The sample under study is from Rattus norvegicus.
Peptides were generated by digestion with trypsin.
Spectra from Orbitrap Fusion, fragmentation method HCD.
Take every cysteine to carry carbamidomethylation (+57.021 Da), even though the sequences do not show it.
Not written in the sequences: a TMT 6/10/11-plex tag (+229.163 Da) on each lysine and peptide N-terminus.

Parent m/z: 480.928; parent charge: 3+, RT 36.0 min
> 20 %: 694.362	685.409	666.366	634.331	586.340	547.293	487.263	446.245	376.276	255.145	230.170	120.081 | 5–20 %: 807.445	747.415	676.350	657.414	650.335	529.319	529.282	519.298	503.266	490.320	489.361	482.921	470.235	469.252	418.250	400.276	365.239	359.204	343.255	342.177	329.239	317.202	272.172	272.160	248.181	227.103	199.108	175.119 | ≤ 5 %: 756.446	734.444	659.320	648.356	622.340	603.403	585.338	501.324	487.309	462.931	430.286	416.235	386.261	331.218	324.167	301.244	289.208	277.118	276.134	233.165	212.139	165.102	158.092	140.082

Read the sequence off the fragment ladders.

Given a precursor m/z of 480.928 and a charge of 3+, the neutral mass equals 1439.762 Da.

y-ion series, C-terminus onward, starting at 19.018 (water plus a proton):
y1 175.119: +156.101 = R
y2 272.172: +97.053 = P
y3 359.204: +87.032 = S
y4 487.263: +128.059 = Q
y5 634.331: +147.068 = F
y6 747.415: +113.084 = L/I
Step from the last y ion to MH+: 693.35 = a gap, left open

b ions: N-terminus first, starting mass one proton (1.007):
b1 317.202: +316.195 = S with the terminal +229.16
b2 446.245: +129.043 = E
b3 547.293: +101.048 = T
b4 694.362: +147.069 = F
b5 807.445: +113.083 = L/I

Match = SETFIFQSPR, mass (calc.) = 1439.761 Da. The mass differences alone cannot distinguish L from I.

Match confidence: 99%
Labelled peaks:
m/z 120.081: immonium F
m/z 158.092: y1-NH3
m/z 175.119: y1
m/z 230.170: tag ion
m/z 255.145: y2-NH3
m/z 272.172: y2
m/z 276.134: int FQ
m/z 289.208: a1
m/z 317.202: b1
m/z 342.177: y3-NH3
m/z 359.204: y3
m/z 418.250: a2
m/z 446.245: b2
m/z 469.252: y4-H2O
m/z 470.235: y4-NH3
m/z 487.263: y4
m/z 519.298: a3
m/z 529.282: b3-H2O
m/z 547.293: b3
m/z 634.331: y5
m/z 666.366: a4
m/z 676.350: b4-H2O
m/z 694.362: b4
m/z 747.415: y6
m/z 807.445: b5